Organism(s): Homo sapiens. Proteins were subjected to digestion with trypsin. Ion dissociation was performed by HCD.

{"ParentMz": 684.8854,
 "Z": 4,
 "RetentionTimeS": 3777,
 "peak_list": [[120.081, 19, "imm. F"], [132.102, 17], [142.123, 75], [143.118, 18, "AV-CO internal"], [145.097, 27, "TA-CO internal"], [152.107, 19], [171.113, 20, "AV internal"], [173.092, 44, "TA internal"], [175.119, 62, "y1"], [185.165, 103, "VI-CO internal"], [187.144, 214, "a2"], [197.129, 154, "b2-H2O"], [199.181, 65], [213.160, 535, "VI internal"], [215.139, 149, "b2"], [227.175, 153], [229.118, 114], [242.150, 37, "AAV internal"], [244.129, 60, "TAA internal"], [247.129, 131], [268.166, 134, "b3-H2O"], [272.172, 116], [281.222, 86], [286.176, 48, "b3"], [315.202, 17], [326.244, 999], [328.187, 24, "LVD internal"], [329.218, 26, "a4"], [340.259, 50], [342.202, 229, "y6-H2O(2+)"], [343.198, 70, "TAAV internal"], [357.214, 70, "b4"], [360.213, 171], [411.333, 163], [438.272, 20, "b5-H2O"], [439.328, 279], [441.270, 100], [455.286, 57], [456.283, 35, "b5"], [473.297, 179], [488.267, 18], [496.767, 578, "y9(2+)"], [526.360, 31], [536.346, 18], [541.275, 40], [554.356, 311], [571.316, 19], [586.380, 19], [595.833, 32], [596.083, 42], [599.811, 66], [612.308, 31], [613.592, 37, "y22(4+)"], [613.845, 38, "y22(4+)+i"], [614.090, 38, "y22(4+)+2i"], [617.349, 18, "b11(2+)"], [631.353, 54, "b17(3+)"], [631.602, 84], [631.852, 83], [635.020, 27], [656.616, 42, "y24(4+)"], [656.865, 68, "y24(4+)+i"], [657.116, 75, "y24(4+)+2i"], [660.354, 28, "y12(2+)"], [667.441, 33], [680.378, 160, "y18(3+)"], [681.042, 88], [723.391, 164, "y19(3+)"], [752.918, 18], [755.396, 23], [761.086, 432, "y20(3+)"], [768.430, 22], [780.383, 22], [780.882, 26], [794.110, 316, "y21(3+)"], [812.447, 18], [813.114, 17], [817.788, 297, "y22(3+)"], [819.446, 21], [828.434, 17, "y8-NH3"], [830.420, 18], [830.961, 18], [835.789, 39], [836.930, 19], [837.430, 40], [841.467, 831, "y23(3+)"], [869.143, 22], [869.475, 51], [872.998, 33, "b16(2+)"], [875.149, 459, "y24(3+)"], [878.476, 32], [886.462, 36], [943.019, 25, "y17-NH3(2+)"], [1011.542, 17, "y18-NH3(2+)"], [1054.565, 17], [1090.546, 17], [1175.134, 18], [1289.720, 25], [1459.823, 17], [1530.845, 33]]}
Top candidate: ITAAVIEHLERLALVDFGSREAVAR
ID confidence: 0.99
Close rivals: n/a
Modifications: none
Chemical formula: C121H202N36O36
Intensity explained: 58%
Protein's organism: Homo sapiens
Measured neutral mass: 2735.512 Da